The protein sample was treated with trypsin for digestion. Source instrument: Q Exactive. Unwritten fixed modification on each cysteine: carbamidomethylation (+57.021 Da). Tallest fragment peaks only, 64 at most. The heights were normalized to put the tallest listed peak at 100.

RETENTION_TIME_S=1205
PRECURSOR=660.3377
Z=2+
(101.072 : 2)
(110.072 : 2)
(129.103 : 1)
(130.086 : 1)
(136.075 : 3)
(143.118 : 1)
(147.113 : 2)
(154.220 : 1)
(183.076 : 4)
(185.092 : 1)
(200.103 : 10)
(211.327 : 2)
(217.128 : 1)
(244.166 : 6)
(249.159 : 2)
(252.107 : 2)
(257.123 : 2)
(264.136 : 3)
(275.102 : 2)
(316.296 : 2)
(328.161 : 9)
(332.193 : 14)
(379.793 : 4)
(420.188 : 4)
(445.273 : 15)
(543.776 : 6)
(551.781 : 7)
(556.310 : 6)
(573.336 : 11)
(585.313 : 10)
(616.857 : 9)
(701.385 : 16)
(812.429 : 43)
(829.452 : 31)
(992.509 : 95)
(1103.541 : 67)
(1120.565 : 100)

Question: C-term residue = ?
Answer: K, lysine.

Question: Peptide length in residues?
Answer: It contains 11 residues.

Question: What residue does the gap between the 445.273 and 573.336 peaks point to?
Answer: Delta = 128.063; match: glutamine (Q) (residue mass 128.059).

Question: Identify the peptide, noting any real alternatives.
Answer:
1. AQQYQQQLGQK [very strong]

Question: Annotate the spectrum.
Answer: imm Q = 101.072, y(1)-H2O = 129.103, y(1)-NH3 = 130.086, imm Y = 136.075, y(1) = 147.113, b(2)-NH3 = 183.076, b(2) = 200.103, internal QQ = 257.123, b(3) = 328.161, y(3) = 332.193, internal QQY = 420.188, y(4) = 445.273, y(5)-NH3 = 556.310, y(5) = 573.336, y(7)-NH3 = 812.429, y(7) = 829.452, y(8) = 992.509, y(9)-NH3 = 1103.541, y(9) = 1120.565

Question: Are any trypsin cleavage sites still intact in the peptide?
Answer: Count: 0.

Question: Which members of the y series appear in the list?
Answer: y1, y3, y4, y5, y7, y8 and y9.

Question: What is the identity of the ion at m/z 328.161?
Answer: The peak at m/z 328.161 is the ion b(3), which here means the first 3 residues (AQQ), charge 1+.

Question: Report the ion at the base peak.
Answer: That peak, m/z 1120.565, is y(9): the last 9 residues (QYQQQLGQK), charge 1+.